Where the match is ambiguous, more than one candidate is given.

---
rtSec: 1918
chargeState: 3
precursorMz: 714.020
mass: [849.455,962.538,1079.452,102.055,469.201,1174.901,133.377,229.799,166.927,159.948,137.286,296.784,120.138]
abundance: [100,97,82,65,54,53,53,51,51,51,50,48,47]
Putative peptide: TMTREEMAEVLSTNGMLVK - possible
Fragment ions: 849.46 is y8, 962.54 is y9, 1079.45 is b9, 102.06 is imm. E

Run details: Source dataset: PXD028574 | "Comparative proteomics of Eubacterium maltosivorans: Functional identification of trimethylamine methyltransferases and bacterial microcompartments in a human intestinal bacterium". The material is from Eubacterium maltosivorans. Conditions of this sample: material: cells; medium: basal medium with 2.5 g/L peptone and 2.5 g/L yeast extract; treatment: betaine; dose: 20 mM; time: late exponential phase. Enzyme used for proteolysis: trypsin. Spectra from Orbitrap Exploris 480, fragmentation method HCD.